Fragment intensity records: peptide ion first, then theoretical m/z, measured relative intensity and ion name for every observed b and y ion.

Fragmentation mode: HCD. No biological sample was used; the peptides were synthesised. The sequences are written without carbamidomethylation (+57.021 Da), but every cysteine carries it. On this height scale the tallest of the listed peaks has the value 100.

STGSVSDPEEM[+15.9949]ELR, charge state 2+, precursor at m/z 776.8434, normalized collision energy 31
-----
175.119|7 y1
189.087|14 b2
246.108|6 b3
288.203|6 y2
333.140|14 b4
417.246|3 y3
432.209|5 b5
460.213|13 y7++
517.727|1 y8++
561.243|1 y9++
564.281|5 y4
634.268|4 b7
693.324|7 y5
822.366|4 y6
919.419|100 y7
1034.446|20 y8
1121.478|65 y9
1220.546|10 y10
1307.578|4 y11
1364.600|7 y12
-----

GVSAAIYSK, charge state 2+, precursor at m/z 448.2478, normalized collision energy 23
-----
147.113|1 y1
157.097|25 b2
234.145|4 y2
244.129|5 b3
291.168|1 y5++
315.166|1 b4
326.687|1 y6++
370.203|8 y7++
386.203|2 b5
397.208|9 y3
419.737|1 y8++
499.287|1 b6
510.292|8 y4
581.329|24 y5
652.366|14 y6
739.398|100 y7
749.383|1 b8
-----

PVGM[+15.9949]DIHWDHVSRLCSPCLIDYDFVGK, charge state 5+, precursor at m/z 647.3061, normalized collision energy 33
-----
147.113|15 y1
197.128|31 b2
204.134|43 y2
254.150|8 b3
303.203|35 y3
383.681|4 b7++
401.185|5 b4
450.271|26 y4
478.740|4 y8++
516.212|19 b5
534.234|11 b9++
565.298|36 y5
602.764|12 b10++
607.284|11 b15+++
615.297|7 y10++
636.294|63 b16+++
652.298|8 b11++
668.645|4 b17+++
721.989|42 b18+++
728.361|41 y6
766.355|9 b7
843.388|100 y7
906.437|5 y22+++
910.422|7 b15++
953.938|9 b16++
956.472|27 y8
1082.480|9 b18++
-----

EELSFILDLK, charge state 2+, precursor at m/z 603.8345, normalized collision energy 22
-----
147.113|19 y1
259.092|42 b2
260.197|22 y2
372.177|14 b3
375.224|34 y3
459.209|5 b4
474.792|26 y8++
488.308|81 y4
601.392|81 y5
748.460|71 y6
835.492|100 y7
948.576|53 y8
-----

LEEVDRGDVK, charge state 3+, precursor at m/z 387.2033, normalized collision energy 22
-----
147.113|11 y1
243.134|27 b2
246.181|63 y2
287.669|2 y5++
345.182|3 y6++
371.690|1 b6++
372.177|2 b3
394.717|9 y7++
418.230|1 y4
457.714|8 b8++
459.238|88 y8++
471.245|1 b4
523.759|100 y9++
574.331|2 y5
689.358|2 y6
788.426|2 y7
914.421|1 b8
917.469|1 y8
-----

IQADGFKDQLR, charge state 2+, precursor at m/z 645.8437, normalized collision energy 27
-----
175.119|14 y1
242.150|61 b2
288.203|2 y2
313.187|9 b3
416.262|22 y3
428.214|7 b4
432.240|5 y7++
489.754|4 y8++
525.272|50 y9++
531.289|21 y4
589.302|64 y10++
632.304|4 b6
659.383|17 y5
806.452|8 y6
863.473|38 y7
875.426|10 b8
978.500|27 y8
1049.537|100 y9
-----

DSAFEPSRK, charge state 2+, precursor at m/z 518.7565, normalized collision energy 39
-----
147.113|33 y1
203.066|19 b2
274.103|17 b3
382.208|6 y6++
417.727|3 y7++
421.172|3 b4
487.299|100 y4
616.341|42 y5
763.410|43 y6
834.447|14 y7
-----

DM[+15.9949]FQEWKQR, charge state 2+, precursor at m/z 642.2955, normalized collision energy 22
-----
175.119|18 y1
263.070|30 b2
303.178|24 y2
410.138|8 b3
431.272|16 y3
437.730|4 y6++
511.264|36 y7++
538.197|11 b4
584.782|100 y8++
617.352|31 y4
667.239|22 b5
746.394|25 y5
853.319|7 b6
874.453|20 y6
981.413|3 b7
1021.521|24 y7
1109.472|7 b8
-----

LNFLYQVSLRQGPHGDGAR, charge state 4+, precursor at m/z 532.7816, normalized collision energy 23
-----
175.119|1 y1
228.134|25 b2
303.178|1 y3
375.203|10 b3
417.550|1 y12+++
450.573|2 y13+++
475.226|1 y5
488.287|1 b4
493.259|10 y14+++
525.763|1 y10++
547.613|76 y15+++
585.308|38 y16+++
625.821|4 y12++
628.323|1 b17+++
634.331|100 y17+++
672.345|29 y18+++
675.355|6 y13++
739.385|4 y14++
820.916|7 y15++
877.458|3 y16++
-----

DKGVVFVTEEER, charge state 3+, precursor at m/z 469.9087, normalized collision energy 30
-----
175.119|41 y1
244.129|3 b2
304.162|9 y2
332.151|5 y5++
400.219|7 b4
433.204|30 y3
499.287|27 b5
554.288|6 y9++
562.247|40 y4
646.356|45 b6
663.294|100 y5
745.424|8 b7
762.363|15 y6
-----

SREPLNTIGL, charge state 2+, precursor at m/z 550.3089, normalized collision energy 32
-----
132.102|33 y1
189.123|40 y2
244.140|3 b2
302.207|6 y3
349.185|6 b6++
373.183|11 b3
399.709|33 b7++
456.251|2 b8++
470.236|6 b4
484.762|1 b9++
583.320|31 b5
697.363|40 b6
798.410|100 b7
911.495|27 b8
968.516|19 b9
-----

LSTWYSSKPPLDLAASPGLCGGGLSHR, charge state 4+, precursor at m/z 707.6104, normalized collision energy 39
-----
175.119|54 y1
200.109|2 y3++
201.123|49 b2
256.651|2 y4++
285.161|12 y5++
302.171|4 b3
312.178|17 y2
313.672|6 y6++
342.183|9 y7++
399.210|27 y3
422.198|26 y8++
478.740|6 y9++
488.250|4 b4
507.251|5 y10++
512.294|9 y4
555.777|71 y11++
569.315|17 y5
599.293|13 y12++
626.337|29 y6
668.355|3 y20+++
683.358|100 y7
726.376|6 y22+++
843.389|79 y8
889.454|7 y18++
937.981|11 y19++
953.473|3 b8
956.473|14 y9
1013.495|30 y10
1050.526|4 b9
1110.547|54 y11
1197.579|13 y12
1268.616|10 y13
1339.654|4 y14
1452.738|3 y15
-----

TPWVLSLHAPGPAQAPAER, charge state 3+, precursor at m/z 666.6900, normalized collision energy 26
-----
175.119|3 y1
199.108|12 b2
236.629|1 y4++
336.177|1 y6++
385.187|12 b3
420.222|12 y8++
448.733|3 y9++
467.761|26 b8++
472.251|16 y4
484.255|13 b4
497.259|100 y10++
503.279|25 b9++
532.778|18 y11++
543.289|11 y5
551.806|1 b10++
580.317|7 b11++
597.340|5 b5
601.307|10 y12++
657.849|5 y13++
664.362|4 b13++
671.347|11 y6
684.372|2 b6
701.365|17 y14++
728.391|4 b14++
742.384|4 y7
757.907|53 y15++
763.909|3 b15++
797.456|3 b7
807.442|35 y16++
839.437|10 y8
896.458|8 y9
900.481|37 y17++
934.515|7 b8
949.008|3 y18++
993.511|52 y10
1005.552|23 b9
1064.548|8 y11
1159.626|2 b11
1201.607|1 y12
1327.716|1 b13
-----